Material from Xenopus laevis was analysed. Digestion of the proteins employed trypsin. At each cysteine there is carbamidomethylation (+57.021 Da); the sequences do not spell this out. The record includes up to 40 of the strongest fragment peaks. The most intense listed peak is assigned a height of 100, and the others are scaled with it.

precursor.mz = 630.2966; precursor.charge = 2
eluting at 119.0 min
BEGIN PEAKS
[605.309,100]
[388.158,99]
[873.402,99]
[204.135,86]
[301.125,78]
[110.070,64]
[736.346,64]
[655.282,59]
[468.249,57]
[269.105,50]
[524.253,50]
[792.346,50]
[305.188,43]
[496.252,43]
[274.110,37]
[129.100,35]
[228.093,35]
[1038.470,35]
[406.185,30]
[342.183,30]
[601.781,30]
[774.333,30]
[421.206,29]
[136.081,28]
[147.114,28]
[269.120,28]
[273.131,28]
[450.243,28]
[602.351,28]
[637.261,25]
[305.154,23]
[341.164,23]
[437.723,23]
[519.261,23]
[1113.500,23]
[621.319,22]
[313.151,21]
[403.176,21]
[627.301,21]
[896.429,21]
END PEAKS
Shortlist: {"GDTLHMHYTGK": "99%"}
PTMs: none
Formula: C54H82N16O17S
Calculated monoisotopic mass: 1258.5765 Da
Matched intensity: 65%
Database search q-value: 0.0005
Order taken from the database: D2-T3
Explained peaks:
m/z 605.309: y5
m/z 873.402: y7
m/z 204.135: y2
m/z 110.070: immonium H
m/z 736.346: y6
m/z 655.282: b6
m/z 468.249: y4
m/z 269.105: int. HM
m/z 524.253: b5
m/z 792.346: b7
m/z 305.188: y3
m/z 496.252: a5
m/z 274.110: b3
m/z 1038.470: b9-H2O
m/z 601.781: y10++
m/z 774.333: b7-H2O
m/z 147.114: y1
m/z 450.243: y4-H2O
m/z 637.261: b6-H2O
m/z 519.261: int. LHMH
m/z 1113.500: b10
m/z 621.319: p-H2O++
m/z 627.301: a6